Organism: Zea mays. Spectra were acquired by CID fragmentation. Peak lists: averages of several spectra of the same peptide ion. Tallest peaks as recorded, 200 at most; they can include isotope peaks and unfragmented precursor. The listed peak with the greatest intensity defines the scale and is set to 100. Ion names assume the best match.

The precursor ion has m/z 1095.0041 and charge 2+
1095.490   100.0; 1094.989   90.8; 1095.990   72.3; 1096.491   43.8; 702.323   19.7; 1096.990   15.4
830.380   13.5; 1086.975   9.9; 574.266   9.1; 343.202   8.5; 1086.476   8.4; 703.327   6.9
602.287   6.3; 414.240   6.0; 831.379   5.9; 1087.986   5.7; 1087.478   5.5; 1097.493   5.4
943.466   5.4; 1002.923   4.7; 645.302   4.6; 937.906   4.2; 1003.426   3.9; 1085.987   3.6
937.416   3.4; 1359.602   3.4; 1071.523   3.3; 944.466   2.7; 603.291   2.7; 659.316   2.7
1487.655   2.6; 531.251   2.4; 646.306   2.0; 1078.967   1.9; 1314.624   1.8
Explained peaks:
343.202 → y3
414.240 → y4
574.266 → y5
645.302 → y6
702.323 → y7
830.380 → y8
943.466 → y9
1071.523 → y10
937.416 → y18++
1002.923 → y19++
531.251 → b5
602.287 → b6
659.316 → b7
1359.602 → b13
1487.655 → b14
1085.987 → p-H2O++
1086.476 → p-NH3++
1094.989 → p++
603.291 → b6 13C
646.306 → y6 13C
703.327 → y7 13C
831.379 → y8 13C
937.906 → y18++ 13C
944.466 → y9 13C
1003.426 → y19++ 13C
1086.975 → p-NH3++ 13C
1087.478 → p-NH3++ 13C2
1087.986 → p-NH3++ 13C3
1095.490 → p++ 13C
1095.990 → p++ 13C2
1096.491 → p++ 13C3
Candidates, best first:
1. AIMTNAGGC[Carbamidomethyl]NQQLQGAC[Carbamidomethyl]APAR	firm
Mods: carbamidomethylation on C9 and carbamidomethylation on C17
Elemental formula: C86H145N31O30S3
Intensity explained: 95%
Cleavages seen: 13 of 20
Order not fixed by the main ion series: A1-I2, T4-N5, G8-Q11, P19-R21